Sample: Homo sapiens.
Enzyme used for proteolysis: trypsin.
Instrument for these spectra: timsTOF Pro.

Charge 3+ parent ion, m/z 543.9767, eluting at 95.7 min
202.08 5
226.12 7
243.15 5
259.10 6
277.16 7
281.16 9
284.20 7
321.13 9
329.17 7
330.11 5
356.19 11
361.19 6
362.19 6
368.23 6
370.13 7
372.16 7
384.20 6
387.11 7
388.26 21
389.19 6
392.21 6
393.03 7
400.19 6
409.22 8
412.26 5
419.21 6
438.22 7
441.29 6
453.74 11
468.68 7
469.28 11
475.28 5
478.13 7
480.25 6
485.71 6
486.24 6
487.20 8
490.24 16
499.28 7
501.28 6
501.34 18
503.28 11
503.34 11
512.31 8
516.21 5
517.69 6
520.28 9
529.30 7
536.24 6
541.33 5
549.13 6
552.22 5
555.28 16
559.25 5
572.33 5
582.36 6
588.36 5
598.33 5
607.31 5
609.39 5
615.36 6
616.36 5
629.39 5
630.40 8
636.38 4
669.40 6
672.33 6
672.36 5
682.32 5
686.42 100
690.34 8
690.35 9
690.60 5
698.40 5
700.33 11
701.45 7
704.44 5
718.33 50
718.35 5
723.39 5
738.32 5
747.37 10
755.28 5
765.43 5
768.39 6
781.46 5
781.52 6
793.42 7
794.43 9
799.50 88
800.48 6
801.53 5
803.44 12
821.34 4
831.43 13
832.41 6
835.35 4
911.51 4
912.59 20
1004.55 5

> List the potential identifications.
TDLPQYIIGQLGLAK
Assignment confidence: 0.99

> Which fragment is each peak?
internal IIG (284.20), internal GQLG (356.19), y4 (388.26), y5 (501.34), b5 (555.28), y6 (629.39), y7-NH3 (669.40), y7 (686.42), b6-H2O (700.33), b6 (718.33), y8 (799.50), a7 (803.44), b7 (831.43), y9 (912.59)

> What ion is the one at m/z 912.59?
Ion y9 is the peak at m/z 912.59: the last 9 residues (IIGQLGLAK), charge 1+.

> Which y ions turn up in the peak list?
y4, y5, y6, y7, y8 and y9.

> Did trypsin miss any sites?
None were missed.

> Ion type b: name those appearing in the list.
b5, b6 and b7.